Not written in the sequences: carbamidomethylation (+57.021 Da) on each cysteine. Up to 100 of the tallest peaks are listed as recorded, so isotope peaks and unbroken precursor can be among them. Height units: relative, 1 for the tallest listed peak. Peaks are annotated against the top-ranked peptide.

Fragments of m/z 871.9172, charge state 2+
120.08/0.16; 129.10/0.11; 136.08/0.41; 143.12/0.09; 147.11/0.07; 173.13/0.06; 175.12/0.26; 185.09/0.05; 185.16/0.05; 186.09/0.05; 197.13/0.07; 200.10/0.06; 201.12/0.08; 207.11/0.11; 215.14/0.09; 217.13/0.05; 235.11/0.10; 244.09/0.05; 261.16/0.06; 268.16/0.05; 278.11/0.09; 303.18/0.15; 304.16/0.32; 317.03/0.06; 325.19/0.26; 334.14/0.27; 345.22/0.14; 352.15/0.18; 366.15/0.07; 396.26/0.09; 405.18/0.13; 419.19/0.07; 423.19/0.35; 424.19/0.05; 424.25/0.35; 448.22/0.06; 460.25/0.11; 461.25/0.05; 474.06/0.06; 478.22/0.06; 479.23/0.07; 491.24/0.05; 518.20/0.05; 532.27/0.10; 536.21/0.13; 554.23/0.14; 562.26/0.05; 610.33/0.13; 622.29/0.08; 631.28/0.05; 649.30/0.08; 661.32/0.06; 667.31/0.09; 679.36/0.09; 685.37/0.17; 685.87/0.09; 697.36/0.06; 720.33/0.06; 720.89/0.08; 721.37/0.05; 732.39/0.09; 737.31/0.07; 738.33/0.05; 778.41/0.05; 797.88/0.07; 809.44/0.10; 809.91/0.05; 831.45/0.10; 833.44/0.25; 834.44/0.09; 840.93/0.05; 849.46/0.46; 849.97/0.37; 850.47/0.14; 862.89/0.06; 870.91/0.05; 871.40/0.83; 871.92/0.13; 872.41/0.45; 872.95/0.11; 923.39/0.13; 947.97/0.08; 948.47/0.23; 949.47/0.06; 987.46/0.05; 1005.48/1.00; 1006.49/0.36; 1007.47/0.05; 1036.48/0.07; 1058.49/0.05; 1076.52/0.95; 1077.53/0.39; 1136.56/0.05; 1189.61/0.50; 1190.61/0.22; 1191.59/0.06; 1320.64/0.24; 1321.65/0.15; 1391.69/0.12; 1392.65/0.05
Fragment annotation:
175.12,y1
304.16,y2
419.19,y3
532.27,y4
732.39,y6
833.44,y7
948.47,y8
1005.48,y9
1076.52,y10
1189.61,y11
1320.64,y12
1391.69,y13
352.15,b3
423.19,b4
554.23,b5
667.31,b6
334.14,b3-H2O
405.18,b4-H2O
536.21,b5-H2O
649.30,b6-H2O
871.92,prec 2+
173.13,internal-SI-CO
201.12,internal-SI
207.11,internal-YA-CO
235.11,internal-YA
244.09,internal-AGD
366.15,internal-YAM
479.23,internal-YAML
136.08,imm(Y)
424.19,b4 isotope
834.44,y7 isotope
949.47,y8 isotope
1006.49,y9 isotope
1077.53,y10 isotope
1190.61,y11 isotope
1321.65,y12 isotope
Peptide call: STYAMLAGDTSILDER 0.99
Elemental formula: C73H119N19O28S; Calculated mass: 1741.8193 Da; Intensity explained: 53%; Bond coverage: 12 of 15; Neutral mass: 1741.820 Da; Specificity: one end was not made by the enzyme

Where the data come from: Recorded for this sample: organism: Synechococcus; treatment: cyanophage infection. The proteins were cleaved with trypsin. Fragmentation: HCD; instrument: Q Exactive.